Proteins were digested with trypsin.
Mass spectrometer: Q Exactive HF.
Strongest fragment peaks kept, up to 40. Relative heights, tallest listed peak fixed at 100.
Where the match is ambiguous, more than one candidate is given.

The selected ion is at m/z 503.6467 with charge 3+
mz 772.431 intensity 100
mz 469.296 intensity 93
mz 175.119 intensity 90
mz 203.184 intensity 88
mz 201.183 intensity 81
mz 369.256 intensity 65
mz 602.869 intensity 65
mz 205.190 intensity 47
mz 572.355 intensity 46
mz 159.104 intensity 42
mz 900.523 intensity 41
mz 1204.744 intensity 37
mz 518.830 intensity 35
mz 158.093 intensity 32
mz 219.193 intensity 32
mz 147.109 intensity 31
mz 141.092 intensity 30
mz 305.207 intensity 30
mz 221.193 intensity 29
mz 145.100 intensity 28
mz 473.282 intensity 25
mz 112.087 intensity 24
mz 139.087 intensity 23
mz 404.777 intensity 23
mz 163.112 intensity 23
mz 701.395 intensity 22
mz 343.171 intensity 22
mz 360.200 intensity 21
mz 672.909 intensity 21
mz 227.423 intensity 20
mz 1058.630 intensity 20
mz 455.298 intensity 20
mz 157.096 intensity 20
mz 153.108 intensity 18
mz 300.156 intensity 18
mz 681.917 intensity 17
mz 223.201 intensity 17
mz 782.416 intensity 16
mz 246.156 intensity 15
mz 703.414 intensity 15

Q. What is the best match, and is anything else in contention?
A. (+304.21)-K(+304.21)AEVINAR (0.99)

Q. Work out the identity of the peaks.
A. {"112.087": "Imm-R-NH3", "158.093": "y1-NH3", "175.119": "y1", "246.156": "y2", "300.156": "AEV internal", "343.171": "y3-NH3", "360.200": "y3", "369.256": "b1++", "404.777": "b2++", "469.296": "b3++", "473.282": "y4", "518.830": "b4++", "572.355": "y5", "701.395": "y6", "772.431": "y7"}